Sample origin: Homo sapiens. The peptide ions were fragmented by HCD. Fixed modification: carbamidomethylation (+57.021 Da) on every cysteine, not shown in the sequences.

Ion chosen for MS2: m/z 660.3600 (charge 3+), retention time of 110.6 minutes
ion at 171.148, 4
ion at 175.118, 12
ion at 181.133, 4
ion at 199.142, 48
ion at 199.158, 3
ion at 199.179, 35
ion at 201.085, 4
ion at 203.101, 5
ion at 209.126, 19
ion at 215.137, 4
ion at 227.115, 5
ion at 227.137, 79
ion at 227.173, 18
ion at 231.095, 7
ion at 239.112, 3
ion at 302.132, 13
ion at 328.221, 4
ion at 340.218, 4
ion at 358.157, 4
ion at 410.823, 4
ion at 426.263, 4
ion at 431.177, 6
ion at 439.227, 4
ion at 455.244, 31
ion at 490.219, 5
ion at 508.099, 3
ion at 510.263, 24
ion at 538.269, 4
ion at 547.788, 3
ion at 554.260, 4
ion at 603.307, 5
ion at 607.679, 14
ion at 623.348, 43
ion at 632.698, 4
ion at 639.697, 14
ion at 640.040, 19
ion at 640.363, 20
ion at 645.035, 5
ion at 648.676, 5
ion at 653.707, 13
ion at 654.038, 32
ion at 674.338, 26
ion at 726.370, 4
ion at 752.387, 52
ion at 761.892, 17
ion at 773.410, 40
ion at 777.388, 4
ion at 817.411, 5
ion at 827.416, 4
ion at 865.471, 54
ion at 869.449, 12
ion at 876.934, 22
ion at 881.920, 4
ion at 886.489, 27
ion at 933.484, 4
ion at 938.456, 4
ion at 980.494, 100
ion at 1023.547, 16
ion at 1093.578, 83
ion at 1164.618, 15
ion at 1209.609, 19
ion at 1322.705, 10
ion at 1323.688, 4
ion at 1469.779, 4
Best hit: DLLNVKMALDIEIATYR as its M+1 isotope [about even, 60%] / DLLN[+0.9840]VKMALDIEIATYR [less likely, 30%]
Either deamidation, or the instrument picked a heavier isotope.
Protein match: Vimentin (VIM, P08670) | Protein positions: 385-401 | Protein's organism: Homo sapiens
Peak labels (first sequence):
| m/z | ion |
|---|---|
| 175.118 | y1 |
| 358.157 | int(DIE) |
| 439.227 | y3 |
| 510.263 | y4 |
| 623.348 | y5 |
| 752.387 | y6 |
| 865.471 | y7 |
| 980.494 | y8 |
| 1093.578 | y9 |
| 1164.618 | y10 |